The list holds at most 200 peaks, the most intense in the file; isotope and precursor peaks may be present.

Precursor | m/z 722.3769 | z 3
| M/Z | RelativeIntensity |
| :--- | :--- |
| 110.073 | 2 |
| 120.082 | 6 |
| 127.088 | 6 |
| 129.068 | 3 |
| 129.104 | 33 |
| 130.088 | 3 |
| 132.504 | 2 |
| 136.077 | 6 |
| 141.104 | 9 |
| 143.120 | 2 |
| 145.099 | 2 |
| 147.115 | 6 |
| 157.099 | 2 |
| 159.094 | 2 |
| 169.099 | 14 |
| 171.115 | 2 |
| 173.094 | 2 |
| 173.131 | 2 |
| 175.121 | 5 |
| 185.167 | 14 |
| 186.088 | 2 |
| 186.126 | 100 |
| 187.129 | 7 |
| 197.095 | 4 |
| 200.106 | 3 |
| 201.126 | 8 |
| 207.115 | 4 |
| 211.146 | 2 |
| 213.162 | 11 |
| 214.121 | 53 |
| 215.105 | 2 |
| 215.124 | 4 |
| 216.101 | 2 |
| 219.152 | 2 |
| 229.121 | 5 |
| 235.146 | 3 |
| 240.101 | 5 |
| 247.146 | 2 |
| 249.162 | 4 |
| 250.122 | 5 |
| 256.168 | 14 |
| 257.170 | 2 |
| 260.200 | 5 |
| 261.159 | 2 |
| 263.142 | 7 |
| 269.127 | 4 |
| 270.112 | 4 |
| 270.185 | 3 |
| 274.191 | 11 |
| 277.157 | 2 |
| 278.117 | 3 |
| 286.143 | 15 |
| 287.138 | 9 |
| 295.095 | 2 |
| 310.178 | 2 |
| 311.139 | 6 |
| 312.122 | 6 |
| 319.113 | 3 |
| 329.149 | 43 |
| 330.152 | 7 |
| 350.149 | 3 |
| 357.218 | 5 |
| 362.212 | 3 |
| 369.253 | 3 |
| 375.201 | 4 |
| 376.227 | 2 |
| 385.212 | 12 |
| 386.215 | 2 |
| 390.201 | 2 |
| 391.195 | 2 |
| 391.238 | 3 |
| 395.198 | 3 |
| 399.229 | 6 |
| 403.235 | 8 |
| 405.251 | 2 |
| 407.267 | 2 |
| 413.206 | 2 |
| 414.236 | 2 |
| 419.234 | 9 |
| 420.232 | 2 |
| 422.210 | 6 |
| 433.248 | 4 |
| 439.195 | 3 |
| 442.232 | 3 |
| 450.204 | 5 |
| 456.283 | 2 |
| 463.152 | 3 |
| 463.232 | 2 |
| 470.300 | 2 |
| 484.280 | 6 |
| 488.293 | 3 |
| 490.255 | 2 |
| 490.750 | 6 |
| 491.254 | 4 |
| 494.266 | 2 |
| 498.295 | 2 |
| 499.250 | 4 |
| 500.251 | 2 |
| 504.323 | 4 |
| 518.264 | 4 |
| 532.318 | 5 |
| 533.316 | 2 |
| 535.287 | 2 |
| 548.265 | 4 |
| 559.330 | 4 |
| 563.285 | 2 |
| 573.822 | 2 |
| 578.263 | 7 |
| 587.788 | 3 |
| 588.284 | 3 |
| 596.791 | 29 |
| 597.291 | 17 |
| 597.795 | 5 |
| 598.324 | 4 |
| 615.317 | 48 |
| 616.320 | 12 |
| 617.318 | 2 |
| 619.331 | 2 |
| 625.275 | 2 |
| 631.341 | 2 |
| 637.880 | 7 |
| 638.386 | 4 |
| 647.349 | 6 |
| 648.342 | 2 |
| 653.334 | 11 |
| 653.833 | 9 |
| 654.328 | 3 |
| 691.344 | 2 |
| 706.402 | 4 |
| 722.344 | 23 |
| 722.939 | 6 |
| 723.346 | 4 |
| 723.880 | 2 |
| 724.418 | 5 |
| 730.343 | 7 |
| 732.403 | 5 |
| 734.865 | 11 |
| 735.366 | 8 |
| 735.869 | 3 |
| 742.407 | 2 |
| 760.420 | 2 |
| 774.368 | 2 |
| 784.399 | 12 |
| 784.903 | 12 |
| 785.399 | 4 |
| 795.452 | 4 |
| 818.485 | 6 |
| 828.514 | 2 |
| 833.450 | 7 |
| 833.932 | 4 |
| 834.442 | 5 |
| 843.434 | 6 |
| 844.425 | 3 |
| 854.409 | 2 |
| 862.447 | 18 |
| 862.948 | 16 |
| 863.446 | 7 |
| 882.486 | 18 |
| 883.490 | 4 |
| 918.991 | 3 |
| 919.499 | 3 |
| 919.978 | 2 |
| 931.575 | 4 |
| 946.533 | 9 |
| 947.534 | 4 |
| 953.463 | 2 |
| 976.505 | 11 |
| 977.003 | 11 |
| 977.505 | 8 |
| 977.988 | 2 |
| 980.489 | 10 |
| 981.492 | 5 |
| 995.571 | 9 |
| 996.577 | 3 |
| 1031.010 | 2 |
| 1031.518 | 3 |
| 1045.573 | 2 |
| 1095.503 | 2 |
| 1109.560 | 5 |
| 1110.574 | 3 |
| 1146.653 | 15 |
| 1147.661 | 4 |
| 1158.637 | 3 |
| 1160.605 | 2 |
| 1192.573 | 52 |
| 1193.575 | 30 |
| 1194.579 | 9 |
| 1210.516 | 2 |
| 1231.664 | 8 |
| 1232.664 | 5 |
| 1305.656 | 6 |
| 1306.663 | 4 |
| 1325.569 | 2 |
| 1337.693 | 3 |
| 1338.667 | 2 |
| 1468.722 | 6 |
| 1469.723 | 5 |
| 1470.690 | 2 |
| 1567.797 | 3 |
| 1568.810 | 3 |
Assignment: NVDIGVVYLPDHLDPDEVR 99%
Modified residues: none
Chemical formula: C96H149N25O32
Calculated monoisotopic mass: 2164.0800 Da
Precursor mass error: +13.3 ppm
Matched intensity: 64%
Backbone bonds with an ion: 17 of 18
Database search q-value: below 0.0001
Residues the ladder does not order: N1-V2
Identified fragments:
H immonium 110.073
int(GV-28) 129.104
Y immonium 136.077
int(IG-28) 143.120
int(GV) 157.099
int(IG) 171.115
y1 175.121
a2 186.126
a2 M+1 187.129
b2-17 197.095
int(DI-28) 201.126
int(LP) 211.146
b2 214.121
int(VD) 215.105
b2 M+1 215.124
int(DI) 229.121
int(VY-28) 235.146
int(YL-28) 249.162
int(GVV) 256.168
int(GVV) M+1 257.170
int(VY) 263.142
int(IGV) 270.185
y2 274.191
int(YL) 277.157
int(DIG) 286.143
b3-18 311.139
b3-17 312.122
b3 329.149
b3 M+1 330.152
int(PDH) 350.149
int(VVY) 362.212
int(IGVV) 369.253
int(VYL) 376.227
int(VDIG) 385.212
int(VDIG) M+1 386.215
y3 403.235
a4 414.236
int(GVVY) 419.234
b4 442.232
y8(2+) 490.750
y8(2+) M+1 491.254
y4-18 500.251
y4 518.264
y9(2+) 548.265
int(PDHLD) 578.263
y10-18(2+) 587.788
y10(2+) 596.791
y10(2+) M+1 597.291
y10(2+) M+2 597.795
b6 598.324
y5 615.317
y5 M+1 616.320
y5 M+2 617.318
y11(2+) 653.334
y11(2+) M+1 653.833
y11(2+) M+2 654.328
y6 730.343
y12(2+) 734.865
y12(2+) M+1 735.366
y12(2+) M+2 735.869
y13(2+) 784.399
y13(2+) M+1 784.903
y13(2+) M+2 785.399
y14(2+) 833.932
y7 843.434
y15(2+) 862.447
y15(2+) M+1 862.948
y15(2+) M+2 863.446
y16(2+) 918.991
y16(2+) M+1 919.499
y17(2+) 976.505
y17(2+) M+1 977.003
y17(2+) M+2 977.505
y8 980.489
y8 M+1 981.492
y10 1192.573
y10 M+1 1193.575
y10 M+2 1194.579
y11 1305.656
y11 M+1 1306.663
y12 1468.722
y12 M+1 1469.723
y13 1567.797
y13 M+1 1568.810
Probably co-isolated: ATNYLSAGM[Oxidation]IFLK, 2+, precursor 722.89. Ions: y1 147.115, b2 173.094, y2 260.200, b3 287.138, y3 407.267, b4 450.204, b5 563.285, y6 724.418, y7 795.452, y8 882.486, y9 995.571, y10 1158.637

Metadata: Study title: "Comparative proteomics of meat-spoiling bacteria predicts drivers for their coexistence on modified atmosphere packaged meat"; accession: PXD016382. Recorded for this sample: material: bacterial cells; medium: meat simulation medium; time: exponential growth phase. Proteins were proteolysed with trypsin. Fragment spectra were generated by HCD and measured on Q Exactive HF-X.